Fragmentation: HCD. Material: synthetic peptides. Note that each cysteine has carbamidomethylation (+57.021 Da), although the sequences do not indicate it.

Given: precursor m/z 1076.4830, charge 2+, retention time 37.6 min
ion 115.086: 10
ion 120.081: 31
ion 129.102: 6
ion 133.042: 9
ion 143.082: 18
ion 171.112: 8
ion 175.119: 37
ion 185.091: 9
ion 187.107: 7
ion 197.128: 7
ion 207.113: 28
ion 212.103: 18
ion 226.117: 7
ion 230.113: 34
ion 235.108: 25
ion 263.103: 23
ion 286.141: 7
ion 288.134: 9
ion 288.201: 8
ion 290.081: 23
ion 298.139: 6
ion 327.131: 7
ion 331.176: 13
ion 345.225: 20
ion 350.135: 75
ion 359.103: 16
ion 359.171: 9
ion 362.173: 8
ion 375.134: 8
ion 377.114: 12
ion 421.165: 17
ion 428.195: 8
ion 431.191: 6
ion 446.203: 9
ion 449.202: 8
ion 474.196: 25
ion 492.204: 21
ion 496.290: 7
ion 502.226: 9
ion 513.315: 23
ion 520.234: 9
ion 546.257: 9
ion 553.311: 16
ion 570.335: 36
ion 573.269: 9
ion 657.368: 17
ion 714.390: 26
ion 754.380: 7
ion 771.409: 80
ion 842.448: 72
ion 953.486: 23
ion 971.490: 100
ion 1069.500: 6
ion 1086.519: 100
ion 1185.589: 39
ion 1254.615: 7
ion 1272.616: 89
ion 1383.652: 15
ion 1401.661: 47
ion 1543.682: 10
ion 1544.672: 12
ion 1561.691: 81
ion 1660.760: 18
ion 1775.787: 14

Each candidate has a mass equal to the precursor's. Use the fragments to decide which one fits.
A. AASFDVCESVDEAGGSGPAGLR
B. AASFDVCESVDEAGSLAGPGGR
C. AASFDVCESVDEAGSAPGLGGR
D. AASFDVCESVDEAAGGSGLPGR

Option A: AASFDVCESVDEAGGSGPAGLR. Matched b and y fragment ions: 20 for A, 15 for B, 15 for C and 14 for D.

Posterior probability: 99%
Annotated peaks:
- 175.119: y1
- 288.201: y2
- 345.225: y3
- 513.315: y5
- 570.335: y6
- 657.368: y7
- 714.390: y8
- 771.409: y9
- 842.448: y10
- 971.490: y11
- 1086.519: y12
- 1185.589: y13
- 1272.616: y14
- 1401.661: y15
- 1561.691: y16
- 1660.760: y17
- 1775.787: y18
- 143.082: b2
- 230.113: b3
- 492.204: b5
- 496.290: y5-NH3
- 553.311: y6-NH3
- 754.380: y9-NH3
- 953.486: y11-H2O
- 1069.500: y12-NH3
- 1254.615: y14-H2O
- 1383.652: y15-H2O
- 1543.682: y16-H2O
- 1544.672: y16-NH3
- 212.103: b3-H2O
- 359.171: b4-H2O
- 474.196: b5-H2O
- 573.269: b6-H2O
- 115.086: a2
- 171.112: internal-GL
- 187.107: internal-SV
- 207.113: internal-SF-CO
- 226.117: internal-GPA
- 235.108: internal-SF
- 263.103: internal-FD
- 290.081: internal-CE
- 350.135: internal-SFD
- 359.103: internal-CES-H2O
- 362.173: internal-FDV
- 375.134: internal-DVC
- 377.114: internal-CES
- 449.202: internal-SFDV
- 120.081: F immonium
- 133.042: C(cam) immonium